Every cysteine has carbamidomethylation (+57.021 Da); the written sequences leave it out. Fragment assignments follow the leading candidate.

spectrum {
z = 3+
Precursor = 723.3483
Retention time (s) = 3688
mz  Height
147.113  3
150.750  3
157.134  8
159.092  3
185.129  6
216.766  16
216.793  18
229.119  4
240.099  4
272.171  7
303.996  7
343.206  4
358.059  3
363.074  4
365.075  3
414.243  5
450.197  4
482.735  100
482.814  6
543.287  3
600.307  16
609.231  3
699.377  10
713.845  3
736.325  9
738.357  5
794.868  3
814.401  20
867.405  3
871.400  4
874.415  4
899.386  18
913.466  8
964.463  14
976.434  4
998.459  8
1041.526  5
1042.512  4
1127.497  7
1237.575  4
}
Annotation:
  272.171 y2
  343.206 y3
  414.243 y4
  450.197 b8 2+
  543.287 y5
  600.307 y6
  699.377 y7
  736.325 b7
  814.401 y8
  899.386 b8
  913.466 y9
  998.459 b9
  1041.526 y10
  1127.497 b10
Candidate: HPDADSLYVEQVDVGEAAPR
ID confidence: 99%
PTMs: none; Monoisotopic mass: 2167.0182 Da; Intensity explained: 34%; Bond coverage: 12 of 19; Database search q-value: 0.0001; Species: Danio rerio; Stretches of unproven order: H1-L7, P19-R20

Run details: The sample was prepared from Danio rerio. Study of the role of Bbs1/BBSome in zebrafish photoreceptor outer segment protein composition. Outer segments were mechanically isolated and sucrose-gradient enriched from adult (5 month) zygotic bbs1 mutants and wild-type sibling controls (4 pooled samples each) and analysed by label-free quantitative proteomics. Sample details: material: photoreceptor outer segments (retina); genotype: bbs1 knockout; time: adult, 5 months; extract: sucrose gradient enriched outer segments. Cleaved with trypsin. Instrument and fragmentation method: Q Exactive HF, HCD.